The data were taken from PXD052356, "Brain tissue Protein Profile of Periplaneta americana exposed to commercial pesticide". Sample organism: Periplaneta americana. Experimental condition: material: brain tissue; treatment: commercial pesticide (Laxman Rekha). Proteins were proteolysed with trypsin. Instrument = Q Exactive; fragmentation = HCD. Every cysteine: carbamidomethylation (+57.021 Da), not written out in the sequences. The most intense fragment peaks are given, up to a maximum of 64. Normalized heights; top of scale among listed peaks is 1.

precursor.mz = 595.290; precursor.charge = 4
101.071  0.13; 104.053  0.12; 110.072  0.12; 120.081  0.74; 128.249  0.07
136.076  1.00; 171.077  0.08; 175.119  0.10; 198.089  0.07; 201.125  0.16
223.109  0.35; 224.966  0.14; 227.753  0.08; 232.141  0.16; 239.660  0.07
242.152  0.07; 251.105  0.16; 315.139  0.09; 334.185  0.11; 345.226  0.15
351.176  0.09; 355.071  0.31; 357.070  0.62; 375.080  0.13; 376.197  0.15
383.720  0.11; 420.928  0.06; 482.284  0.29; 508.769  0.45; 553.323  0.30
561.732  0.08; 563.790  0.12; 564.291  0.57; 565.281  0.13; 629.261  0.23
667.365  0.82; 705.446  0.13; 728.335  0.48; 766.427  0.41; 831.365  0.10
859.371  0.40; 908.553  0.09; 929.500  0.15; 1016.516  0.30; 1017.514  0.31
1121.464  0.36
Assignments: 175.119 (y1) | 232.141 (y2) | 345.226 (y3) | 482.284 (y4) | 553.323 (y5) | 667.365 (y6) | 334.185 (y6++) | 766.427 (y7) | 383.720 (y7++) | 929.500 (y8) | 1016.516 (y9) | 508.769 (y9++) | 629.261 (b6) | 315.139 (b6++) | 728.335 (b7) | 859.371 (b8) | 1121.464 (b10) | 563.790 (y10-H2O++) | 564.291 (y10-NH3++) | 223.109 (int(SY-CO)) | 242.152 (int(LQ)) | 251.105 (int(SY)) | 101.071 (imm(Q)) | 104.053 (imm(M)) | 110.072 (imm(H)) | 120.081 (imm(F)) | 136.076 (imm(Y)) | 1017.514 (y9 13C)
Sequence: YGAAHEVMFDLQSYVNAHIGR (near certain, 99%)
Modifications: none
Calculated mass: 2377.1273 Da
Cleavages seen: 13 of 20
Protein: Ferritin (ANN_18295, A0ABQ8SPC1)
Residues: 24-44
Neutral mass: 2377.131 Da
Stretches of unproven order: Y1-E6, F9-D10, L11-Q12